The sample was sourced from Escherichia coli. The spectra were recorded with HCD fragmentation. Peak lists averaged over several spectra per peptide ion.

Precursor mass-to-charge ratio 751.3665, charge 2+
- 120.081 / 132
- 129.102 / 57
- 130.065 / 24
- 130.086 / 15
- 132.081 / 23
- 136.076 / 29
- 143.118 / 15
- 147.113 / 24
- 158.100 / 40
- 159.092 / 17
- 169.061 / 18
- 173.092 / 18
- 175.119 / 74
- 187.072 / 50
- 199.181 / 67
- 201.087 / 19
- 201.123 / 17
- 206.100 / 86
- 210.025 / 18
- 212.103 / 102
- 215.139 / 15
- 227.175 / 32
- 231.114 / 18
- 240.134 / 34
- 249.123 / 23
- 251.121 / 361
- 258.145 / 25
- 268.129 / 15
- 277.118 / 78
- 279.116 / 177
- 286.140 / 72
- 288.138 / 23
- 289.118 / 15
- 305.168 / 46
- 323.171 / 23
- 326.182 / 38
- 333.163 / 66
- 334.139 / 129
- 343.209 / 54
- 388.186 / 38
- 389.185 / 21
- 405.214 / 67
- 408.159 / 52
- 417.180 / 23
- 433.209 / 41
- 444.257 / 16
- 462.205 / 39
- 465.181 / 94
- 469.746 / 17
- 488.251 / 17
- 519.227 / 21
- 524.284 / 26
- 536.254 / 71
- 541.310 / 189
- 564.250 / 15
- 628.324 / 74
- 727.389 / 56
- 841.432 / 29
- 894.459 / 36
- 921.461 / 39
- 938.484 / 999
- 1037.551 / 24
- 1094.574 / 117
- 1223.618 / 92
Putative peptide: MFEGVPNWPTPAR
Reliability: 0.99
Mods: none
Elemental formula: C69H100N18O18S
Bonds covered: 10 of 12
Protein: Acetyl-coenzyme A synthetase (acs, P27550)
Protein positions: 329-341
Organism: Escherichia coli
Residues whose order the peaks leave open: M1-F2, P11-A12
Explained peaks:
938.484,y8
251.121,a2
541.310,y5
279.116,b2
120.081,Imm-F
334.139,internal FEG
1094.574,y10
212.103,internal PN
465.181,b4
1223.618,y11
277.118,internal FE
175.119,y1
286.140,internal EGV
536.254,a5
727.389,y6
343.209,y3
408.159,b3
187.072,internal EG
433.209,internal FEGV
921.461,y8-NH3
326.182,y3-NH3
841.432,y7
524.284,y5-NH3
1037.551,y9
249.123,internal FE-CO
169.061,internal EG-H2O
469.746,y8²⁺
159.092,Imm-W
444.257,y4
564.250,b5
268.129,internal EGV-H2O